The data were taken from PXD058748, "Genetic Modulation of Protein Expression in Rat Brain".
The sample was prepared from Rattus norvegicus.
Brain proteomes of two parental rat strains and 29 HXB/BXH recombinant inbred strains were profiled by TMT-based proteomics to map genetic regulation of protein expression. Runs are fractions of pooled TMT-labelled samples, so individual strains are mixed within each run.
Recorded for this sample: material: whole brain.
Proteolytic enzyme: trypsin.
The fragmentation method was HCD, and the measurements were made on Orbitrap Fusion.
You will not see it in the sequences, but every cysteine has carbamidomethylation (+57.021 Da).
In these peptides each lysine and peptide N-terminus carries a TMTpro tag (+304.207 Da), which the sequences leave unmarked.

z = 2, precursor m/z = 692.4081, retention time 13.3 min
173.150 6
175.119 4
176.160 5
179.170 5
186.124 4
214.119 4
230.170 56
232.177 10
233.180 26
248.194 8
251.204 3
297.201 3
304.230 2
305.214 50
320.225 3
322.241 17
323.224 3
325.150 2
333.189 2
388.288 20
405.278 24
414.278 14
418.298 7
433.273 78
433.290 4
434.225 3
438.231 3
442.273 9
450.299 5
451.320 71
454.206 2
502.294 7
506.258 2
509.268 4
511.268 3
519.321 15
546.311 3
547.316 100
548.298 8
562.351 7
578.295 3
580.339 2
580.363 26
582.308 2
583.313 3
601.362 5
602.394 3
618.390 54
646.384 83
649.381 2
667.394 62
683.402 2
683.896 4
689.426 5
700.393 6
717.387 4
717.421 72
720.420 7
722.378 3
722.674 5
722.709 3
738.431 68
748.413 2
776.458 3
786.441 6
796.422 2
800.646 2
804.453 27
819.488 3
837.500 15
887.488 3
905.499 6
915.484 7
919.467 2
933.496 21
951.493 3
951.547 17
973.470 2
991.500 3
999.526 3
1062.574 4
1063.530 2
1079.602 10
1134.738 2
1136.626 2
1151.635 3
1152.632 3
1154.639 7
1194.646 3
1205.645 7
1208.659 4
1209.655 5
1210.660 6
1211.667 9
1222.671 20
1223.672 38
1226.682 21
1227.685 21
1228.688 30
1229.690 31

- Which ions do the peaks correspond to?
  int NV-CO: 186.124
int NV: 214.119
cleaved tag: 305.214
a1: 405.278
b1: 433.273
y1: 451.320
a2: 519.321
b2: 547.316
y2-H2O: 562.351
y2: 580.363
a3: 618.390
b3: 646.384
y3-H2O: 649.381
y3: 667.394
prec-H2O++: 683.402
prec-NH3++: 683.896
a4: 689.426
b4-NH3: 700.393
b4: 717.421
y4-H2O: 720.420
y4: 738.431
a5: 776.458
b5-H2O: 786.441
b5: 804.453
y5-H2O: 819.488
y5: 837.500
a6: 905.499
b6-H2O: 915.484
b6: 933.496
y6: 951.547

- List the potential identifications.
  QNVASEK
Conf.: 99%

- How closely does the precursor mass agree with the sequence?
  We calculate m/z 692.4080, so the error is +0.1 ppm.

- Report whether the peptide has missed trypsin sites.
  None present.